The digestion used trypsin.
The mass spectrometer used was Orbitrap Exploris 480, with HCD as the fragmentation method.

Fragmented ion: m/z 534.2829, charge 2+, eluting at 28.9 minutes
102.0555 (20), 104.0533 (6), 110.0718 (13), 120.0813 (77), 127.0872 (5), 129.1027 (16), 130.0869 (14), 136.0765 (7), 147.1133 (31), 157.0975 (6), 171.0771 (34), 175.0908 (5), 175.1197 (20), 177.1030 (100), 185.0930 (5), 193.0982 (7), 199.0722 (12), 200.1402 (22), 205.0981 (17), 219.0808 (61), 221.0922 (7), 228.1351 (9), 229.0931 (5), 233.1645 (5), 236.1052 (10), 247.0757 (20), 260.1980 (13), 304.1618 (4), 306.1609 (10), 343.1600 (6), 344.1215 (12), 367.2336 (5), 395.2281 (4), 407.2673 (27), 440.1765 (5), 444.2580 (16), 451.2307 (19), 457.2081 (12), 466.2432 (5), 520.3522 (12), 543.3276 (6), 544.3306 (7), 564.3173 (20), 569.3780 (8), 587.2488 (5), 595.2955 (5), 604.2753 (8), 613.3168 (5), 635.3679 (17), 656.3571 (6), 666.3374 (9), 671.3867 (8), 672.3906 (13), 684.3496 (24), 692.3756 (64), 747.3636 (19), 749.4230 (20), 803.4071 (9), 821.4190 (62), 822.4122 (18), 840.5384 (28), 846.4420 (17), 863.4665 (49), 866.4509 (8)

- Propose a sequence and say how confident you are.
  * GFNNDIFIK | 0.99

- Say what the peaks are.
  immonium F (120.08); y1-18 (129.10); y1-17 (130.09); y1 (147.11); a2 (177.10); b2 (205.10); y2 (260.20); int. NDI (343.16); int. NND (344.12); y3 (407.27); int. NNDI (457.21); y4 (520.35); y6 (749.42); y7-17 (846.44); y7 (863.47)

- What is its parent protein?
  ADP-ribosylglycohydrolase (DraG) homolog (MMP0622, Q6LZK5, Methanococcus maripaludis), residues 77 to 85.

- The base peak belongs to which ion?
  Peak at m/z 177.1030, assigned a2: the first 2 residues (GF), charge 1+, minus CO.

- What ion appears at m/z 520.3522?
  What appears at m/z 520.3522 is y4, namely the last 4 residues (IFIK), charge 1+.

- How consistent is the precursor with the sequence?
  Compared with the calculated m/z (534.2796), the error amounts to +6.1 ppm.